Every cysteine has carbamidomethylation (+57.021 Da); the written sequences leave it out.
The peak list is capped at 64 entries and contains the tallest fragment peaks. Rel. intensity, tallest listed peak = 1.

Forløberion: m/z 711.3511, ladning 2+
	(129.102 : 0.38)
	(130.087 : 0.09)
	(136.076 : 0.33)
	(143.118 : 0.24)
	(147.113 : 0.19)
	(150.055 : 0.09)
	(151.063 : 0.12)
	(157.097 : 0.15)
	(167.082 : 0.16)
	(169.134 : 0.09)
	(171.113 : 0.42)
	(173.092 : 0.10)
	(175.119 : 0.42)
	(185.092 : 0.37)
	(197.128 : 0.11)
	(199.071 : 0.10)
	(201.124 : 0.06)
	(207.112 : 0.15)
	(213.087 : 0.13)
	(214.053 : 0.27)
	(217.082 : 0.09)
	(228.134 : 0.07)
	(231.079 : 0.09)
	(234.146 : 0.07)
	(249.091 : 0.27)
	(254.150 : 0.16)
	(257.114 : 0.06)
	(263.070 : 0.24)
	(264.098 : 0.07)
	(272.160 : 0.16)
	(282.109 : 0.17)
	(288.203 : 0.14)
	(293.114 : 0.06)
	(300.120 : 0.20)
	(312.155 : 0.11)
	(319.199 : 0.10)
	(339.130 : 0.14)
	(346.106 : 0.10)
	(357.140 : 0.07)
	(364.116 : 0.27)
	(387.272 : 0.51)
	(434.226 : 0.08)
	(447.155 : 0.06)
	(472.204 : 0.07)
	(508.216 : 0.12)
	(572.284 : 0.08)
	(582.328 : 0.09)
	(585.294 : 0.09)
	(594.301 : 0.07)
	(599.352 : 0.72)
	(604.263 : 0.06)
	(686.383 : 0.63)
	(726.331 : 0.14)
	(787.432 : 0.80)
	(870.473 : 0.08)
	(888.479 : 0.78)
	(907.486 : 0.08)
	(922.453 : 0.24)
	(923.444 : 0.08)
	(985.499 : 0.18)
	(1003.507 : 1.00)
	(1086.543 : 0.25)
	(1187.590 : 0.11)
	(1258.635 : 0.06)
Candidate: VATM(+15.99)DTTSPDVLR (high, 99%)
Elemental formula: C58H100N16O23S | Explained intensity: 72% | Bonds covered: 10 of 12 | Species: Treponema denticola | Residues whose order the peaks leave open: V1-A2, P9-D10
What each peak is: y9 at 1003.507 | y7 at 787.432 | y8 at 888.479 | y5 at 599.352 | y6 at 686.383 | y3 at 387.272 | b2 at 171.113 | y1 at 175.119 | int. SP at 185.092 | int. TM(+15.99)D at 364.116 | int. TM(+15.99) at 249.091 | y10-CH4SO at 1086.543 | a2 at 143.118 | int. M(+15.99)D at 263.070 | int. SPD at 300.120 | y9-H2O at 985.499 | int. SPD-H2O at 282.109 | b3-H2O at 254.150 | b3 at 272.160 | int. SP-H2O at 167.082 | int. SP-CO at 157.097 | y2 at 288.203 | int. PD at 213.087 | y11-CH4SO at 1187.590 | int. PDV at 312.155 | int. TM(+15.99)D-H2O at 346.106 | int. AT at 173.092 | int. DT-H2O at 199.071 | int. TM(+15.99)-H2O at 231.079 | y5-NH3 at 582.328 | int. DT at 217.082 | y8-H2O at 870.473 | y12-CH4SO at 1258.635

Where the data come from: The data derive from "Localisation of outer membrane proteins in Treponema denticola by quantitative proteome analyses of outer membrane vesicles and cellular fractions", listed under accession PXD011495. Sample source (organism): Treponema denticola ATCC 35405. Recorded for this sample: strain: ATCC 35405. Digestion: trypsin. Recorded with HCD fragmentation (instrument: Q Exactive).